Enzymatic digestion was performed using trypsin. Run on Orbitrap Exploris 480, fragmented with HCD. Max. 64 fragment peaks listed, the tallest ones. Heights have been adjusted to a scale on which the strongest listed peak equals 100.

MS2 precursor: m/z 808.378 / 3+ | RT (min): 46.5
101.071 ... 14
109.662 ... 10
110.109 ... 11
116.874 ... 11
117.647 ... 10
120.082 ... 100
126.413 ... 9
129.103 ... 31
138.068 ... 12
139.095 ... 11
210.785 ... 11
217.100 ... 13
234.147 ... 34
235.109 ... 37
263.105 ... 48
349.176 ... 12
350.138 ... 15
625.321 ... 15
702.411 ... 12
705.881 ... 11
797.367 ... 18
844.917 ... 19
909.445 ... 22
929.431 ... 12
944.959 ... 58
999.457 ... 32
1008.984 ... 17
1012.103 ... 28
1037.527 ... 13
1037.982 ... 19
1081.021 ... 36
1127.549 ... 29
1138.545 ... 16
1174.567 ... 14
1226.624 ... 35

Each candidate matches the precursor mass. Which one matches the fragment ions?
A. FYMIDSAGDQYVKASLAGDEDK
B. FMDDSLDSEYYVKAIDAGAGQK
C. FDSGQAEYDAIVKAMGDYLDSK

Chosen: C (FDSGQAEYDAIVKAMGDYLDSK). The b and y ion matches total 1 for A, 1 for B and 17 for C.

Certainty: 99%
Fragment assignments: 234.147 is y2; 349.176 is y3; 625.321 is y5; 797.367 is y7; 999.457 is y9; 1127.549 is y10; 1226.624 is y11; 705.881 is y13^2+; 844.917 is y15^2+; 909.445 is y16^2+; 944.959 is y17^2+; 1008.984 is y18^2+; 1081.021 is y20^2+; 1138.545 is y21^2+; 263.105 is b2; 350.138 is b3; 1037.982 is b19^2+; 129.103 is y1-18; 235.109 is a2; 101.071 is imm(Q); 120.082 is imm(F)